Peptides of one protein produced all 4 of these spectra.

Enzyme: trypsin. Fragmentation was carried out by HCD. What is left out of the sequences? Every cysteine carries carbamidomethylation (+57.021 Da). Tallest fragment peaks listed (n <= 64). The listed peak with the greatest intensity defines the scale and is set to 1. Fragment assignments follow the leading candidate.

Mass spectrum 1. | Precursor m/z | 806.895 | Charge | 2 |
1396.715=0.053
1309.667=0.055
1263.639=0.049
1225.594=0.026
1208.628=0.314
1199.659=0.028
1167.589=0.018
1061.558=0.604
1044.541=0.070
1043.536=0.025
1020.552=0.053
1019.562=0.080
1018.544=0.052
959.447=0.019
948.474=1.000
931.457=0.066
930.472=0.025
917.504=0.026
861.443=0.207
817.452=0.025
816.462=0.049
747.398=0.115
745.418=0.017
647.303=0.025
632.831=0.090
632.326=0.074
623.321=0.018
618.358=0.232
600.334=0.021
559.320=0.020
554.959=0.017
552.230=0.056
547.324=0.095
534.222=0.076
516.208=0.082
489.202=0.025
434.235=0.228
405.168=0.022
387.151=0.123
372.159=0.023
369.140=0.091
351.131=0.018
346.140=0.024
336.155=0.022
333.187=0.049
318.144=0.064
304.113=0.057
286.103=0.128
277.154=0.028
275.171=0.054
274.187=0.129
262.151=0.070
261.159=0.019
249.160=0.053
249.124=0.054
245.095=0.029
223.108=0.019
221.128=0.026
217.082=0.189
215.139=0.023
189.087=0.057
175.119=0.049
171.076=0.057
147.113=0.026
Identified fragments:
  175.119 y1
  189.087 a2
  215.139 internal IT
  217.082 b2
  221.128 internal TF-CO
  249.124 internal TF
  261.159 internal FL
  262.151 y2
  286.103 b3-H2O
  304.113 b3
  318.144 internal STF-H2O
  333.187 y3
  336.155 internal STF
  387.151 b4-H2O
  434.235 y4
  534.222 b5-H2O
  547.324 y5
  552.230 b5
  618.358 y6
  647.303 b6-H2O
  747.398 y7
  861.443 y8
  930.472 y9-H2O
  931.457 y9-NH3
  948.474 y9
  1044.541 y10-NH3
  1061.558 y10
  1208.628 y11
  1309.667 y12
  1396.715 y13
Shortlist: {"TDSTFLSNEAITASR": "99%"}

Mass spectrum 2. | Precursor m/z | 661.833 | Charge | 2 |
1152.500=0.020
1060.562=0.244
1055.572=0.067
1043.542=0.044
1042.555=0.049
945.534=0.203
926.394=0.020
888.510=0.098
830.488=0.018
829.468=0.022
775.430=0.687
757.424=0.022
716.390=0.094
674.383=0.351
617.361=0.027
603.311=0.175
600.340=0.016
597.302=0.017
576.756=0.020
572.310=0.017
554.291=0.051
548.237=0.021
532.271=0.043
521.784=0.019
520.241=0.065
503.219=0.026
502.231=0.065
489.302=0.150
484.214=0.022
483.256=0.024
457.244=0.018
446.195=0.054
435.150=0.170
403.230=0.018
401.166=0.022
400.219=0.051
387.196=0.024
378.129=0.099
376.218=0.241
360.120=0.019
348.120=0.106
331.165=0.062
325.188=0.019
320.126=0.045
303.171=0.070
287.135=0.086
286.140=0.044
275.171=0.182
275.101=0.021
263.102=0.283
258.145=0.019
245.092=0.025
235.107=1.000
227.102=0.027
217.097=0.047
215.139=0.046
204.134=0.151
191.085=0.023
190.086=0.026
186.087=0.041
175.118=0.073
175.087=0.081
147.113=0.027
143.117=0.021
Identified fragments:
  147.113 y1
  186.087 internal GQ
  204.134 y2
  215.139 internal LT
  235.107 a2
  245.092 b2-H2O
  258.145 y3-NH3
  263.102 b2
  275.171 y3
  286.140 internal DGL
  287.135 internal TGQ
  320.126 internal FDG
  360.120 b3-H2O
  376.218 y4
  378.129 b3
  400.219 internal LTGQ
  435.150 b4
  489.302 y5
  520.241 a5
  521.784 y11-H2O++
  548.237 b5
  600.340 y6-NH3
  617.361 y6
  674.383 y7
  757.424 y8-H2O
  775.430 y8
  888.510 y9
  945.534 y10
  1042.555 y11-H2O
  1043.542 y11-NH3
  1060.562 y11
Shortlist: {"DFDGLTGQLTAGK": "99%"}
Further peaks fit a co-eluting peptide: M(+15.99)ANLEHVDPELIAEIDR [z=3] - y1 175.118, y3 403.230, y4 532.271, y5 603.311, y6 716.390, y9 1055.572, b10 1152.500

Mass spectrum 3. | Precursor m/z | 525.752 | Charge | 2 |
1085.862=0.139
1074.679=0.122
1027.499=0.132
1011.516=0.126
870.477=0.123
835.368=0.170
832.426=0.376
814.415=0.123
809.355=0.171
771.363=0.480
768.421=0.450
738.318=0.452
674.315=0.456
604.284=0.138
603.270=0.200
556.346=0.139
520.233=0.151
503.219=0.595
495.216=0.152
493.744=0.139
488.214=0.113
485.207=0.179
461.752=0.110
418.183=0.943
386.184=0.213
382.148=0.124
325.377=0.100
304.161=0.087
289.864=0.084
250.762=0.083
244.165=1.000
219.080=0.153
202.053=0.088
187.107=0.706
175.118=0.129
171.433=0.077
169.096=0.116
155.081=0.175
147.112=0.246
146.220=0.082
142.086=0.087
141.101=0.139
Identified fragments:
  147.112 y1
  155.081 b2-CH4SO
  219.080 b2
  244.165 y2
  556.346 y5
  768.421 y7-CH4SO
  814.415 y7-H2O
  832.426 y7
Shortlist: {"AM(+15.99)EM(+15.99)LAQPK": "99%"}

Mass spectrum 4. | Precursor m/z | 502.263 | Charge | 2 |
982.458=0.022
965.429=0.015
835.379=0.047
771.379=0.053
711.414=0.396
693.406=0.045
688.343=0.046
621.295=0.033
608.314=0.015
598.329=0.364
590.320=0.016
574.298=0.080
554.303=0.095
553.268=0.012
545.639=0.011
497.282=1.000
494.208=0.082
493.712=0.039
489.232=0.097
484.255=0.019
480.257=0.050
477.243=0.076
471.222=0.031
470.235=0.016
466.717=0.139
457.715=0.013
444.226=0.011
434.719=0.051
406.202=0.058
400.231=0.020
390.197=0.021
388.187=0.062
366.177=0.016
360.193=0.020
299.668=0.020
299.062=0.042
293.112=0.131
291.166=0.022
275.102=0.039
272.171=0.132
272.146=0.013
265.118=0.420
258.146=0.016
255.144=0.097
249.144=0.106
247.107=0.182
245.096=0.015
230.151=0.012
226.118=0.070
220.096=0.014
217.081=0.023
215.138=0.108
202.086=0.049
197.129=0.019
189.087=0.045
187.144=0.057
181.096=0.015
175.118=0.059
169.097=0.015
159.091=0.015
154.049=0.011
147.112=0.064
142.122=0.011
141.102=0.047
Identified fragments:
  175.118 y1
  187.144 internal LT-CO
  197.129 internal LT-H2O
  215.138 internal LT
  226.118 internal PQ
  249.144 y4++
  255.144 y2-NH3
  265.118 a2
  272.171 y2
  275.102 b2-H2O
  293.112 b2
  299.668 y5++
  388.187 b3-H2O
  400.231 y3
  480.257 y4-NH3
  489.232 b4-H2O
  497.282 y4
  598.329 y5
  693.406 y6-H2O
  711.414 y6
Shortlist: {"EYLTPQPR": "99%"}

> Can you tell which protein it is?
DNA topoisomerase 1 (topA, A0A1Z3NAT3, Bdellovibrio bacteriovorus).

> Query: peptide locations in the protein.
DFDGLTGQLTAGK (242-254), TDSTFLSNEAITASR (332-346), EYLTPQPR (356-363), AMEMLAQPK (777-785).

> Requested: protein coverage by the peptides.
They cover 45 of 907 residues (5%).